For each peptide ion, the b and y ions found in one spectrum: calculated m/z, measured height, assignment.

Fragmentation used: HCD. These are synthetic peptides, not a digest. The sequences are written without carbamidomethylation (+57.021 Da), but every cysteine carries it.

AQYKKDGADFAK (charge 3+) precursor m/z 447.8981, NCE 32
147.113	100	y1
200.103	75	b2
218.150	50	y2
240.626	1	y4²⁺
276.145	3	y5²⁺
362.169	1	y7²⁺
363.166	9	b3
365.218	60	y3
367.695	4	b6²⁺
396.206	2	b7²⁺
426.217	16	y8²⁺
431.725	2	b8²⁺
480.245	31	y4
489.238	15	b9²⁺
490.264	42	y9²⁺
491.261	5	b4
551.282	10	y5
571.796	44	y10²⁺
598.291	4	b11²⁺
608.304	50	y6
635.825	4	y11²⁺
723.331	63	y7
734.383	3	b6
791.405	1	b7
851.426	67	y8
862.442	3	b8
977.469	3	b9
979.521	7	y9

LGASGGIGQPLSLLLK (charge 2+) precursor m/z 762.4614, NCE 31
147.113	13	y1
171.113	25	b2
242.150	18	b3
260.197	14	y2
329.182	10	b4
373.281	13	y3
386.203	8	b5
443.225	21	b6
486.365	8	y4
556.309	15	b7
573.397	13	y5
641.890	3	y13²⁺
705.919	3	y15²⁺
741.389	12	b9
783.534	88	y7
911.592	11	y8
968.614	100	y9
1038.558	14	b12
1081.698	14	y10
1138.719	20	y11
1151.642	5	b13
1195.741	28	y12
1264.726	4	b14
1282.773	15	y13
1353.810	3	y14
1410.832	3	y15

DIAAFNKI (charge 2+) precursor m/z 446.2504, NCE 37
132.102	10	y1
229.118	100	b2
260.197	81	y2
261.158	7	y4²⁺
296.676	1	y5²⁺
300.155	32	b3
371.193	5	b4
374.240	43	y3
521.308	27	y4
592.345	23	y5
663.382	37	y6

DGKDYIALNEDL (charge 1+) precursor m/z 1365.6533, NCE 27
301.151	9	b3
416.178	31	b4
579.241	30	b5
674.336	17	y6
692.325	100	b6
763.362	75	b7
787.420	16	y7
876.446	77	b8
990.489	16	b9
1234.559	14	b11